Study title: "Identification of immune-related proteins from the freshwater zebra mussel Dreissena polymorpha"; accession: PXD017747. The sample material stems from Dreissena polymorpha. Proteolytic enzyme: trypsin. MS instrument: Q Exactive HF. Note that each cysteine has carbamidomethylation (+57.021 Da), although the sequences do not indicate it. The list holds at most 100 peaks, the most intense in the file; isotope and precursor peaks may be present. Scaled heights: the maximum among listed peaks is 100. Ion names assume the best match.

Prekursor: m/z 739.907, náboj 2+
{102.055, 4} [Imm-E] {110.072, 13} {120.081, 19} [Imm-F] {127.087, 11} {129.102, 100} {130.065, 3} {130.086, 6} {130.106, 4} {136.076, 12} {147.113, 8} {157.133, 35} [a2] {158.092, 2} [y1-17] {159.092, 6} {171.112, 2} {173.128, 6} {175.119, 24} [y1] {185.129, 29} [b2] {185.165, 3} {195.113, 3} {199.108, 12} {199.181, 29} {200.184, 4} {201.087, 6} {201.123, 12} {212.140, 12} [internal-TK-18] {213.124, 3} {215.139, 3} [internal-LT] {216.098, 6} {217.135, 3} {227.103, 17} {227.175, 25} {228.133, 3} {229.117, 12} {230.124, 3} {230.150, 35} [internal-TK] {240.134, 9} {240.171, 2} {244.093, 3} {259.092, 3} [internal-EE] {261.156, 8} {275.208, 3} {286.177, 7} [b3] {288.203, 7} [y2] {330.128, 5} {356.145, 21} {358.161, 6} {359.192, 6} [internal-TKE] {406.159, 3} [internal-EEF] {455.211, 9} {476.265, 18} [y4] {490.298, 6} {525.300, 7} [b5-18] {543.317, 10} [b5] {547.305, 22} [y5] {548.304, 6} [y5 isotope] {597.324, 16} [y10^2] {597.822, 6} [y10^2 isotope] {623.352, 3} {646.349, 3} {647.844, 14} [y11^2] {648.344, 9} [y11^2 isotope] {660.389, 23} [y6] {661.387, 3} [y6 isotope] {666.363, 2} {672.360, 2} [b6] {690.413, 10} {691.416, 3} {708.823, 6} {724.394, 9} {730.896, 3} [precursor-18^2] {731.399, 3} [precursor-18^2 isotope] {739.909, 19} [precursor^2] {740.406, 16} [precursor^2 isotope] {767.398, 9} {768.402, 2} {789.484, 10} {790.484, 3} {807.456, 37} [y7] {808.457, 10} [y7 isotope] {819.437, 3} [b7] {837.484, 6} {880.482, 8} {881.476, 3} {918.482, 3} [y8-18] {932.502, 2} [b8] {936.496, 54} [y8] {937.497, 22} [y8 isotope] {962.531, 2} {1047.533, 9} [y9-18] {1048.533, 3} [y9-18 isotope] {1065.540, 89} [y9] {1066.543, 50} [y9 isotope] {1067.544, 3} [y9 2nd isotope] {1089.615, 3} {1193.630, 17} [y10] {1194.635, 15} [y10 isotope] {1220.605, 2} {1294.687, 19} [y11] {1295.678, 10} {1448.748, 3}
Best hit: ALTKEEFLAGMLR, probability 99%
Calculated monoisotopic mass: 1477.7963 Da; Intensity explained: 59%; Bond coverage: 10 of 12; Protein match: EF-hand domain-containing protein (DPMN_061345, A0A9D4HJ55); Protein positions: 60-72; Precursor neutral mass: 1477.799 Da